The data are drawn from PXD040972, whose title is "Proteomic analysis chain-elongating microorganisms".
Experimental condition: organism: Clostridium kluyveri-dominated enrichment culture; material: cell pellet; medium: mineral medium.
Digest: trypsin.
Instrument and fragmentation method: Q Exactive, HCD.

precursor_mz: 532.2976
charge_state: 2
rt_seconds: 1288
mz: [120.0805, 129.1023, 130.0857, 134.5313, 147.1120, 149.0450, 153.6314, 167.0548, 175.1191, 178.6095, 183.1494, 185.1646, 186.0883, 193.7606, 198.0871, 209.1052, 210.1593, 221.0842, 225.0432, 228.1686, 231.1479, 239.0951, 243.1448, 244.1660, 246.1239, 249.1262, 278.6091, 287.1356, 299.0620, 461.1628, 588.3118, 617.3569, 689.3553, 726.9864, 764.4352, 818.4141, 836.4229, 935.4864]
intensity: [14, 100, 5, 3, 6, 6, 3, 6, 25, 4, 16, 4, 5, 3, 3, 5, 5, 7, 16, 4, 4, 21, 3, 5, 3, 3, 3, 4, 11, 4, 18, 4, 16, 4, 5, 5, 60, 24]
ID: KVFTGQIDR
Certainty: 99%
Modifications: none
Molecular formula: C47H78N14O14
Calculated mass: 1062.5822 Da
Precursor mass error: -1.5 ppm
Matched intensity: 40%
Cleavages seen: 5 of 8
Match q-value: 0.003
Measured neutral mass: 1062.581 Da
Annotation:
F immonium 120.0805
y1 175.1191
b2-H2O 210.1593
b2 228.1686
internal TGQ 287.1356
y5 588.3118
y6 689.3553
y7-H2O 818.4141
y7 836.4229
y8 935.4864